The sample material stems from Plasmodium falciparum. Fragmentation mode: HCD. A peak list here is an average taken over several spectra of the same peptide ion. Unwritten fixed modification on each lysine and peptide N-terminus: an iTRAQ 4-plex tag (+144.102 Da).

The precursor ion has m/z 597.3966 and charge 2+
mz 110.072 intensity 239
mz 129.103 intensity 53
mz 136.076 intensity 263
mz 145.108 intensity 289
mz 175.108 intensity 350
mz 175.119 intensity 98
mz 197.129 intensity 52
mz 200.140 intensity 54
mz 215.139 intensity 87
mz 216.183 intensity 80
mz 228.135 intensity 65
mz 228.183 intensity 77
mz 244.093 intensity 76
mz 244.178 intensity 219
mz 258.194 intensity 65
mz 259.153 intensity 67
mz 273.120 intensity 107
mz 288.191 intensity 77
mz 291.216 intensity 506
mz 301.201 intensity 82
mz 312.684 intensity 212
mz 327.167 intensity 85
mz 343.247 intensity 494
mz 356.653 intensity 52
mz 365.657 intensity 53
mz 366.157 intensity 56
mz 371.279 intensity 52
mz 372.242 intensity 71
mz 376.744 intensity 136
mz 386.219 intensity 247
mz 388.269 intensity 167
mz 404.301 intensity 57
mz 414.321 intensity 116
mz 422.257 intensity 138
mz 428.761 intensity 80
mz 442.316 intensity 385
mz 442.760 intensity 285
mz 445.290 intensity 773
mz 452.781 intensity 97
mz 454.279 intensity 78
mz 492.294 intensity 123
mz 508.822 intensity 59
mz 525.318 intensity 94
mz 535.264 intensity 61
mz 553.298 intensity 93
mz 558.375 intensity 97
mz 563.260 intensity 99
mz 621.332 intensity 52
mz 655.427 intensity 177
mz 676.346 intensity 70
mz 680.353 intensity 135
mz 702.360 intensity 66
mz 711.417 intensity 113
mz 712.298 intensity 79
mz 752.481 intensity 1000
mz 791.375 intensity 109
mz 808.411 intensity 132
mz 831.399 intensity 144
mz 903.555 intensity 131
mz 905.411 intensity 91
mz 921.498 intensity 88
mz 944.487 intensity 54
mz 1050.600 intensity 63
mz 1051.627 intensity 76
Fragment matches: y1 (291.216), y3 (445.290), y4 (558.375), y5 (655.427), y6 (752.481), y6^2 (376.744), b1 (244.178), b2 (343.247), b3 (442.316), a1 (216.183), a3 (414.321), internal VP (197.129), cleaved tag (145.108)
Candidate: VVVPPLPGK
Chance of being right: 0.99